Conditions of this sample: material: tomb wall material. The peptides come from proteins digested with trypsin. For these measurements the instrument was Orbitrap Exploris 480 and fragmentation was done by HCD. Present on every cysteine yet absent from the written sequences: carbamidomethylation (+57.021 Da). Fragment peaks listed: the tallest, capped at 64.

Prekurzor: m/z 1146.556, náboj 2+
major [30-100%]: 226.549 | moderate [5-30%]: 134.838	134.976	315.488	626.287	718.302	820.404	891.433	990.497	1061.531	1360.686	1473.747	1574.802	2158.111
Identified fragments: y7 = 820.404; y8 +A = 891.433; y9 +V = 990.497; y10 +A = 1061.531; y13 +ADL = 1360.686; y14 +I = 1473.747; y15 +T = 1574.802; b7 = 718.302
Candidate: SGETEDVTIADLAVATNCGQIK
Match confidence: 90%
Mods: only the fixed ones
Formula: C94H158N26O38S
Monoisotopic mass: 2291.0951 Da
Bonds covered: 7 of 21
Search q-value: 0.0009
Measured neutral mass: 2291.097 Da
Order taken from the database: S1-V7, A10-L12, T16-K22